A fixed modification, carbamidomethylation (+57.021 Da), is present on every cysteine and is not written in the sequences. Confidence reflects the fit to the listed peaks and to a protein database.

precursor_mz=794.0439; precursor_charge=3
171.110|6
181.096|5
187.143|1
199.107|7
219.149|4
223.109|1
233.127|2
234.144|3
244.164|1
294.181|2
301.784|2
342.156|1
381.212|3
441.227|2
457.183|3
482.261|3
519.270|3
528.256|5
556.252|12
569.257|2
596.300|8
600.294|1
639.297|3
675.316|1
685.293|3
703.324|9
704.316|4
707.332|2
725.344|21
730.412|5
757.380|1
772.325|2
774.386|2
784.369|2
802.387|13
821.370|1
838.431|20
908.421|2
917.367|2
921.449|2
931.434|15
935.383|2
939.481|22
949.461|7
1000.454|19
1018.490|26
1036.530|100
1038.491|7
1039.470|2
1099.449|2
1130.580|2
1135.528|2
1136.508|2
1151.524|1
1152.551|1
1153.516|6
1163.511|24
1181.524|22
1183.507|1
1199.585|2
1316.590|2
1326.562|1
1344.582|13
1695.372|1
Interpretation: FVDGHFVESYYPTIENTFSK
Assignment confidence: 99%
Mass error: +1.7 ppm | Explained intensity: 76% | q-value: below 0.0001 | Protein match: GTP-binding protein rhb1 (SMACR_07014, A0A8S8ZBU8) | Neutral mass: 2379.110 Da
Peak labels: 234.144 is y2 | 381.212 is y3 | 482.261 is y4 | 596.300 is y5 | 725.344 is y6 | 838.431 is y7 | 939.481 is y8 | 1036.530 is y9 | 1199.585 is y10 | 600.294 is y10^2 | 556.252 is b5 | 703.324 is b6 | 802.387 is b7 | 931.434 is b8 | 1181.524 is b10 | 1344.582 is b11 | 1000.454 is b17^2 | 707.332 is y6-H2O | 784.369 is b7-H2O | 1163.511 is b10-H2O | 1326.562 is b11-H2O | 219.149 is a2 | 528.256 is a5 | 1316.590 is a11 | 181.096 is int. PT-H2O | 199.107 is int. PT | 342.156 is int. GHF | 441.227 is int. GHFV | 457.183 is int. DGHF

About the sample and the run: Organism(s): Sordaria macrospora. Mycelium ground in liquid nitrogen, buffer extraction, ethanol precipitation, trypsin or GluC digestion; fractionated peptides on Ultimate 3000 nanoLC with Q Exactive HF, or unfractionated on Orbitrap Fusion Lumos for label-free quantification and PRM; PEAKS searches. Experimental condition: strain: R19027 (wild type); genotype: wild type; genome: PRJNA391581; material: mycelium; time: 7 days; medium: BMM liquid medium; method: trypsin digestion, pH 8. Digest: trypsin.